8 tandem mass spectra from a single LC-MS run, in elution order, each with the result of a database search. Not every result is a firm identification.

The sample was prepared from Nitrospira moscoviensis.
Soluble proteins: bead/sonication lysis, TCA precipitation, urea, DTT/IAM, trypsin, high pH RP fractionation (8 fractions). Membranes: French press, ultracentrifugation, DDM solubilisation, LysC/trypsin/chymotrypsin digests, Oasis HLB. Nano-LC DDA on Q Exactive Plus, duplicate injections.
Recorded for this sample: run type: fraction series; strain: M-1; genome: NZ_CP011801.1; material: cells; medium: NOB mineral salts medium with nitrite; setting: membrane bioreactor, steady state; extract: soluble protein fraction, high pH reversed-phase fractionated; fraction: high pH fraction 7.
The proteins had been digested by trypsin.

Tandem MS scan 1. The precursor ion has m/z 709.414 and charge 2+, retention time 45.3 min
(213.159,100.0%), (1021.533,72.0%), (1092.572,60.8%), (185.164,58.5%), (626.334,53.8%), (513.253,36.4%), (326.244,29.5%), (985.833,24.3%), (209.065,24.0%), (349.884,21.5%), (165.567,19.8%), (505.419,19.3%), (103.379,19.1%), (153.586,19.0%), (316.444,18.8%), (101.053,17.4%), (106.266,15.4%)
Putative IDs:
1. VLLAGGPAIIHSGGR, 90%
Matched intensity: 56%
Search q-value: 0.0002
What each peak is: 213.159 [b2]; 1092.572 [y12]; 185.164 [a2]; 626.334 [y6]; 513.253 [y5]; 326.244 [b3]

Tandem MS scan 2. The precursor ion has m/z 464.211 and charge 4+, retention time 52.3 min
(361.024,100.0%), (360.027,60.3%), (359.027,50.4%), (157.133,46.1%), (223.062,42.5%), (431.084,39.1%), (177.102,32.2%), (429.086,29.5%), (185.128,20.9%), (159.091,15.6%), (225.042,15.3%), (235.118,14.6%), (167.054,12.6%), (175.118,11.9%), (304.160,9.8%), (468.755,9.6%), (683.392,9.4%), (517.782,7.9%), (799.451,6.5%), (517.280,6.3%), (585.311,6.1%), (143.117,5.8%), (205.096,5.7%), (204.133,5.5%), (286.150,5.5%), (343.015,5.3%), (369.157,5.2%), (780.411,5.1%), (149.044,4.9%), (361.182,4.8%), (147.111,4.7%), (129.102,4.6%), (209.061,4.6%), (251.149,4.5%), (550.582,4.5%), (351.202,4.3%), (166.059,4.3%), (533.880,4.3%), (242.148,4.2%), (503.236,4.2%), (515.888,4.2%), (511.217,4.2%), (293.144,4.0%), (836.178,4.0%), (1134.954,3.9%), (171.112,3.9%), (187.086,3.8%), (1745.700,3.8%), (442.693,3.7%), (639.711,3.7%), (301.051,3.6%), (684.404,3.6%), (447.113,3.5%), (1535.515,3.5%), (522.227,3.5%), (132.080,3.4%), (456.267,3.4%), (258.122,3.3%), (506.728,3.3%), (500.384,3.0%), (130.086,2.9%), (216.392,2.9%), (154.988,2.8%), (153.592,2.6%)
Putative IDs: unknown

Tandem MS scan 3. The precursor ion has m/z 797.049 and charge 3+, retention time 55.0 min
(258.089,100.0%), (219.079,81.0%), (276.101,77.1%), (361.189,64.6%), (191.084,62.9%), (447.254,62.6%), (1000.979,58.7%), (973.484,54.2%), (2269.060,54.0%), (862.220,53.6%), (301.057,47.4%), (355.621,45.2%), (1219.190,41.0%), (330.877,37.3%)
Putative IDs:
1. MSGLGGQGAVTAAHVM[+15.9949]AMAANKDGK, 30%
2. MSGLGGQGAVTAAHVMAM[+15.9949]AANKDGK, 25%
Localization is not certain.
What each peak is (best match): 258.089 [b3-H2O]; 219.079 [b2]; 276.101 [b3]; 191.084 [a2]; 447.254 [y4]; 1000.979 [y21++]

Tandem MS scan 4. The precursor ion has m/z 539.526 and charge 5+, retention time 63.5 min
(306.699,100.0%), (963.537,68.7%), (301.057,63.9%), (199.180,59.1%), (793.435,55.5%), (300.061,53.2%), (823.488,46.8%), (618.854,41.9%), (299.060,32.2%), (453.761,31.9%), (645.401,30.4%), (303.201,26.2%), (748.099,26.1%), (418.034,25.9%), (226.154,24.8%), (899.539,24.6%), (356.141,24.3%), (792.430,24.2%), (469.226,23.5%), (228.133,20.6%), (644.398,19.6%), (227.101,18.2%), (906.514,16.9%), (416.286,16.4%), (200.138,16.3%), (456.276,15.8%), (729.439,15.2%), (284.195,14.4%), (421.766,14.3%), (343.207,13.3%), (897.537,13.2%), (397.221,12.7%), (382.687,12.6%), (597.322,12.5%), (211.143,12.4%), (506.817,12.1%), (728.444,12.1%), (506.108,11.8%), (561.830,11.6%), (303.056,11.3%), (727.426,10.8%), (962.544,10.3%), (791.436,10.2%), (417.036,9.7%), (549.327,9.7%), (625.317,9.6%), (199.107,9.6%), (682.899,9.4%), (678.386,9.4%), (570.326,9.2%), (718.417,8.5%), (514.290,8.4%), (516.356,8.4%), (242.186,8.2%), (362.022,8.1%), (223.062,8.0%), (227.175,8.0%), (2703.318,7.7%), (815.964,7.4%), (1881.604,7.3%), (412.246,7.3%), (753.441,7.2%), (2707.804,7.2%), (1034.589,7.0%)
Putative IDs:
1. IIPKPEELKPIAKPIDLADLRPAR, 90%
Matched intensity: 33%
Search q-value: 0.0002
What each peak is: 306.699 [y5++]; 199.180 [a2]; 823.488 [y15++]; 618.854 [y11++]; 748.099 [y20+++]; 356.141 [internal PEE]; 469.226 [internal PEEL]; 456.276 [y8++]; 343.207 [y3]; 597.322 [internal PEELK]; 727.426 [y6]; 549.327 [y15+++]; 625.317 [internal PIDLAD]; 682.899 [y12++]; 570.326 [y10++]; 718.417 [y13++]; 227.175 [b2]

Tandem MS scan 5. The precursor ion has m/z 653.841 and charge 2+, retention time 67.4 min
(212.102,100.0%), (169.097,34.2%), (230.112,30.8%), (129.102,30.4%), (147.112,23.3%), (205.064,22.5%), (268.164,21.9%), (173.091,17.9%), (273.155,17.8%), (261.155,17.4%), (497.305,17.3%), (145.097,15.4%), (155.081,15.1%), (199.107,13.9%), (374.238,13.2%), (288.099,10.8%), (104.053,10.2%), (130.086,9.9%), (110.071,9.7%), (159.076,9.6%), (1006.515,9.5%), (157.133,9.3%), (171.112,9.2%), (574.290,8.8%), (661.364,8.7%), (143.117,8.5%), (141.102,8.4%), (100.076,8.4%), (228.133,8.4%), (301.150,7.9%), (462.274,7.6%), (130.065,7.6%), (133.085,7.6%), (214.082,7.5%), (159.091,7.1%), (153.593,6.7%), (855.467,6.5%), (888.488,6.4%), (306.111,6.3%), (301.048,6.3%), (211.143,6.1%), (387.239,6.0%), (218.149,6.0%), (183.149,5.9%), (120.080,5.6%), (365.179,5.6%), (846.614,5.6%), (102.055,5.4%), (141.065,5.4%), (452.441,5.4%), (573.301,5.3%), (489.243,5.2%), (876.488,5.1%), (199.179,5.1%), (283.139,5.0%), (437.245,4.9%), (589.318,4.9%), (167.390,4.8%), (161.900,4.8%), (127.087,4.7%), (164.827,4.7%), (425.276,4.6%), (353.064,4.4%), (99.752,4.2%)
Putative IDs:
1. M[+15.9949]GTLNLAQLMAK, 90%
Matched intensity: 21%
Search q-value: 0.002
What each peak is: 129.102 [y1-H2O]; 147.112 [y1]; 205.064 [b2]; 288.099 [b3-H2O]; 104.053 [imm(M)]; 130.086 [y1-NH3]; 661.364 [y6]; 462.274 [y4]; 888.488 [y8]; 306.111 [b3]; 218.149 [y2]; 141.065 [b2-CH4SO]; 573.301 [y5-NH3]

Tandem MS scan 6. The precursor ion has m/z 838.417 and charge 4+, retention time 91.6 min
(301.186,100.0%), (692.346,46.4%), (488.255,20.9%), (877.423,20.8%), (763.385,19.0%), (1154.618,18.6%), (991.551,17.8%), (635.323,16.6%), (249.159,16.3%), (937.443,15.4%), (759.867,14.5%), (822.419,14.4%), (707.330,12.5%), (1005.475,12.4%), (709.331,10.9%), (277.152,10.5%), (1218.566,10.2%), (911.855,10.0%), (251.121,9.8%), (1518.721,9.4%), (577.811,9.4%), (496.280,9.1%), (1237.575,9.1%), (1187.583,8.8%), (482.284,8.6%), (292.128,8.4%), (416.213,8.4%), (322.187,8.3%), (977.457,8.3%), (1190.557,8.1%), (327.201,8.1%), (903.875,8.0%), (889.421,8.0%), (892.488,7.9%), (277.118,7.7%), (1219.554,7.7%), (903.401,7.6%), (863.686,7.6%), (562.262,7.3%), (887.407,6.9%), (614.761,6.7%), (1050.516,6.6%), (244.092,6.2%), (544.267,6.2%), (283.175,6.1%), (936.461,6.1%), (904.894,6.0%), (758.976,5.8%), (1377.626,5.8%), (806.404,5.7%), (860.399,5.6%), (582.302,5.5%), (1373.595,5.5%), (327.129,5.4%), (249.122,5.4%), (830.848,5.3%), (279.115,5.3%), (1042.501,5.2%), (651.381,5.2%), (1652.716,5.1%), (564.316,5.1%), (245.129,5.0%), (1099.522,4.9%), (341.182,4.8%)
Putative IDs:
1. LPTKPNPSGVYIMFEGTPYAHLMVYQDPGK, 90%
Matched intensity: 42%
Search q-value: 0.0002
What each peak is: 301.186 [y3]; 1154.618 [b11]; 991.551 [b10]; 937.443 [y8]; 759.867 [y13++]; 707.330 [y6]; 1518.721 [y13]; 577.811 [b11++]; 496.280 [b10++]; 1187.583 [y10]; 416.213 [y4]; 322.187 [internal AHL]; 327.201 [internal PTK]; 892.488 [b9]; 1050.516 [y9]; 544.267 [y5]; 283.175 [y3-H2O]; 936.461 [b25+++]; 806.404 [y7]; 582.302 [internal PYAHL]; 651.381 [b6]; 341.182 [internal PSGV]

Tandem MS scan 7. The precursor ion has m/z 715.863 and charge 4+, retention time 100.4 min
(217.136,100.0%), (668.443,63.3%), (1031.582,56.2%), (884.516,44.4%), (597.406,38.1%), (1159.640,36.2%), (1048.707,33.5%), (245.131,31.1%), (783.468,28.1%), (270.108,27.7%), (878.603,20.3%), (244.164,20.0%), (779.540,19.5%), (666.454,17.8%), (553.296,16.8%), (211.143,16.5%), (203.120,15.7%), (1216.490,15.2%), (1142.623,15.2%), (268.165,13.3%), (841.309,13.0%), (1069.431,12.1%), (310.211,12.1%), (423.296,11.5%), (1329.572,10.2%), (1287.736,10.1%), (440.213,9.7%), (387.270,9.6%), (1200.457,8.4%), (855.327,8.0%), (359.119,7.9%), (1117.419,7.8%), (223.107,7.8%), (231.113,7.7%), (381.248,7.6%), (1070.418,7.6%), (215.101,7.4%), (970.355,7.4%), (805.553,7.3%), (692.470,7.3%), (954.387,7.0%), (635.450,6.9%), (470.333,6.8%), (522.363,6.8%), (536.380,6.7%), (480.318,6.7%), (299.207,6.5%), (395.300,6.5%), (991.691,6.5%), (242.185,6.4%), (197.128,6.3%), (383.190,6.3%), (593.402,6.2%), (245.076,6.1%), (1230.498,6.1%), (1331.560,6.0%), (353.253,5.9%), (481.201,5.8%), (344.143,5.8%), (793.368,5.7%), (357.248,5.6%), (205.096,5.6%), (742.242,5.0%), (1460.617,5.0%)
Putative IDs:
1. IMVDENMHDIDFLKQFTDAPILVR, 90%
Matched intensity: 56%
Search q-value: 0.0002
What each peak is: 217.136 [a2]; 668.443 [y6]; 1031.582 [y9]; 884.516 [y8]; 597.406 [y5]; 1159.640 [y10]; 245.131 [b2]; 783.468 [y7]; 211.143 [internal PI]; 203.120 [internal MV-CO]; 1142.623 [y10-NH3]; 423.296 [internal PILV]; 1287.736 [y11]; 387.270 [y3]; 359.119 [internal DEN]; 231.113 [internal MV]; 215.101 [internal VD]; 299.207 [y5++]; 242.185 [internal LK]; 245.076 [internal DE]; 481.201 [internal HDID]; 344.143 [internal VDE]; 1460.617 [b12]

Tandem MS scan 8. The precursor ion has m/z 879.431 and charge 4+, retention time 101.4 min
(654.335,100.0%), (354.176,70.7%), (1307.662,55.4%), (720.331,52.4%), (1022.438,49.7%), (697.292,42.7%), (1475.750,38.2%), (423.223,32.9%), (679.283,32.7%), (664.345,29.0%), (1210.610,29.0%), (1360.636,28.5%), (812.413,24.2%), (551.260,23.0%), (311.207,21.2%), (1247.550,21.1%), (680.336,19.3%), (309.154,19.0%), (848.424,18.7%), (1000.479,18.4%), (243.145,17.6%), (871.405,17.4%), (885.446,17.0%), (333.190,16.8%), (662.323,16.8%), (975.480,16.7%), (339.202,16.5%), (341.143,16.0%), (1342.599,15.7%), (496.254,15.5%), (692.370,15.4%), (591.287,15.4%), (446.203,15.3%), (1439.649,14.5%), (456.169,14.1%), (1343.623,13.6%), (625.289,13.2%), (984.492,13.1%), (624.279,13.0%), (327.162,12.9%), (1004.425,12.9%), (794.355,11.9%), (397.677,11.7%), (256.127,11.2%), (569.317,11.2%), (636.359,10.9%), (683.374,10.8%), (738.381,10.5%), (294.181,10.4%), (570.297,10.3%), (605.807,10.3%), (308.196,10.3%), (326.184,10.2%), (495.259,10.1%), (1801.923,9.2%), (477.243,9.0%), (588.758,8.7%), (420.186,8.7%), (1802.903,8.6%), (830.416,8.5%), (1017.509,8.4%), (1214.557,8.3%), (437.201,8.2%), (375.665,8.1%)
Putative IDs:
1. PEHTMTPPMPGAIPGAQPGTAPAPPIDFLEYWK, 99%
Matched intensity: 60%
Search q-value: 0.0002
What each peak is: 654.335 [y10++]; 354.176 [internal PGAQ]; 1307.662 [y10]; 1022.438 [b9]; 697.292 [b6]; 1475.750 [y12]; 423.223 [internal PPID]; 679.283 [b6-H2O]; 1210.610 [y9]; 1360.636 [b13]; 551.260 [internal PPMPGA]; 1247.550 [b12]; 1000.479 [y7]; 885.446 [y6]; 333.190 [y2]; 339.202 [internal PGAI]; 496.254 [y3]; 446.203 [b8++]; 625.289 [y4]; 624.279 [b12++]; 327.162 [internal PGTA]; 1004.425 [b9-H2O]; 397.677 [b7++]; 256.127 [internal PGT]; 683.374 [internal PPIDFL]; 738.381 [y5]; 605.807 [y9++]; 308.196 [internal PPI]; 1801.923 [y16]; 588.758 [b11++]; 437.201 [b8-H2O++]
Further peaks fit a co-eluting peptide: LGFPGADDLGNMFQFK, charge 2, m/z 878.92; its peaks: 294.181 [y2]; 871.405 [y7]; 984.492 [y8]; 1342.599 [y12]; 1439.649 [y13]